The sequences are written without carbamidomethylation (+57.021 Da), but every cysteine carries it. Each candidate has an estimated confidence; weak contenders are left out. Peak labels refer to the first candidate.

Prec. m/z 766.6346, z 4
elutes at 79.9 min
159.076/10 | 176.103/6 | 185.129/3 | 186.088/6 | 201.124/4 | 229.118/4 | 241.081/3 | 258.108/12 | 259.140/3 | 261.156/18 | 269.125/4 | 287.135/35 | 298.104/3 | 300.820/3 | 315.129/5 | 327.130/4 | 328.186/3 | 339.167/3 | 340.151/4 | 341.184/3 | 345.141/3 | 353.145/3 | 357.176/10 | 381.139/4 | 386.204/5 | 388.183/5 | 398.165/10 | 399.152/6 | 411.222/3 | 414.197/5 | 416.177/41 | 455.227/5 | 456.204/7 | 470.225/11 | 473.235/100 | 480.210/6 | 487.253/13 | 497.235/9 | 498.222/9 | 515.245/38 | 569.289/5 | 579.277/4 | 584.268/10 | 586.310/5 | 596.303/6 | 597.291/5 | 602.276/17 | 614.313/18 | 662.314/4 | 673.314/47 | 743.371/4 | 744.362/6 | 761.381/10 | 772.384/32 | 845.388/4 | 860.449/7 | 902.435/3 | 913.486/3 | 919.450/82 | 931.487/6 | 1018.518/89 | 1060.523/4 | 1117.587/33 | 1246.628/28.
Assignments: no assignments
Best hit: unknown
Observed mass: 3062.509 Da

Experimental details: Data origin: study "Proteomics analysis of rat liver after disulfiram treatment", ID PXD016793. The sample is from Rattus norvegicus. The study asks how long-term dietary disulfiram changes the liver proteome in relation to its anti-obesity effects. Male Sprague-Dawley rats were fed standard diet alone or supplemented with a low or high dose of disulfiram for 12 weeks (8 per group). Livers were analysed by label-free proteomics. Conditions of this sample: strain: Sprague-Dawley; material: liver; treatment: none (standard diet alone); dose: 0 mg/kg body weight; medium: standard diet; time: 12 weeks. The peptides result from digestion with trypsin. For these measurements the instrument was Q Exactive and fragmentation was done by HCD.